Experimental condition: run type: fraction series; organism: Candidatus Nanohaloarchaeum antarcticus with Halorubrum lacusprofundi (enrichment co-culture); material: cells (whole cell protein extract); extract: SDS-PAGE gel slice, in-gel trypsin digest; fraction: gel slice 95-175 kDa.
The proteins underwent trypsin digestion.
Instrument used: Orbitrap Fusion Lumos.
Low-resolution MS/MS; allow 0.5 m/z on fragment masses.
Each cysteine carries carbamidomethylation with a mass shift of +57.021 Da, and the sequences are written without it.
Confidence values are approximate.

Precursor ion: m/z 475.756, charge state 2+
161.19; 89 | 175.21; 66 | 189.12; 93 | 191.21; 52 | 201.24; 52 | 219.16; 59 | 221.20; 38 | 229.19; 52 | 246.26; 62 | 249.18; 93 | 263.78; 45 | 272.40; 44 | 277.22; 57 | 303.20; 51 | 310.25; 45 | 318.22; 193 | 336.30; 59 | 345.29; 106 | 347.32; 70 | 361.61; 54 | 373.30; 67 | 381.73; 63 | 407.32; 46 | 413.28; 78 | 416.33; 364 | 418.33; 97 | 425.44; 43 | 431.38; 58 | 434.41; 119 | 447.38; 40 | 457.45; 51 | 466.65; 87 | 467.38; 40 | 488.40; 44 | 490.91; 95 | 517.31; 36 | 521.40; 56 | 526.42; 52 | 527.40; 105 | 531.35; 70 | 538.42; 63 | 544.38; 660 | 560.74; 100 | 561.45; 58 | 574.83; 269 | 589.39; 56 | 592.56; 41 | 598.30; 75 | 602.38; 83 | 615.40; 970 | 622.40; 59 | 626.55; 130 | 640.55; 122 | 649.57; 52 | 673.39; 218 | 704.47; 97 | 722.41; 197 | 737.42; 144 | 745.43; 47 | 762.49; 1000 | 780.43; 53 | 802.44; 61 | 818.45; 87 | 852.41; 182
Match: STFAQAVAR [secure, 99%]
PTMs: none | Formula: C41H67N13O13 | Calculated monoisotopic mass: 949.4981 Da | Intensity explained: 53% | Bond coverage: 7 of 8 | Precursor neutral mass: 949.497 Da | Order not fixed by the main ion series: S1-T2
Annotated peaks:
161.19; 89 "a2" | 175.21; 66 "y1" | 189.12; 93 "b2" | 191.21; 52 "n/a" | 201.24; 52 "n/a" | 219.16; 59 "n/a" | 221.20; 38 "n/a" | 229.19; 52 "y2-NH3" | 246.26; 62 "y2" | 249.18; 93 "n/a" | 263.78; 45 "n/a" | 272.40; 44 "n/a" | 277.22; 57 "n/a" | 303.20; 51 "n/a" | 310.25; 45 "n/a" | 318.22; 193 "b3-H2O" | 336.30; 59 "b3" | 345.29; 106 "y3" | 347.32; 70 "n/a" | 361.61; 54 "n/a" | 373.30; 67 "n/a" | 381.73; 63 "y7^2" | 407.32; 46 "b4" | 413.28; 78 "n/a" | 416.33; 364 "y4" | 418.33; 97 "n/a" | 425.44; 43 "n/a" | 431.38; 58 "n/a" | 434.41; 119 "n/a" | 447.38; 40 "n/a" | 457.45; 51 "n/a" | 466.65; 87 "precursor-H2O^2" | 467.38; 40 "n/a" | 488.40; 44 "n/a" | 490.91; 95 "n/a" | 517.31; 36 "b5-H2O" | 521.40; 56 "n/a" | 526.42; 52 "n/a" | 527.40; 105 "y5-NH3" | 531.35; 70 "n/a" | 538.42; 63 "n/a" | 544.38; 660 "y5" | 560.74; 100 "n/a" | 561.45; 58 "n/a" | 574.83; 269 "n/a" | 589.39; 56 "b6-NH3" | 592.56; 41 "n/a" | 598.30; 75 "n/a" | 602.38; 83 "n/a" | 615.40; 970 "y6" | 622.40; 59 "n/a" | 626.55; 130 "n/a" | 640.55; 122 "n/a" | 649.57; 52 "n/a" | 673.39; 218 "n/a" | 704.47; 97 "n/a" | 722.41; 197 "n/a" | 737.42; 144 "n/a" | 745.43; 47 "y7-NH3" | 762.49; 1000 "y7" | 780.43; 53 "n/a" | 802.44; 61 "n/a" | 818.45; 87 "n/a" | 852.41; 182 "n/a"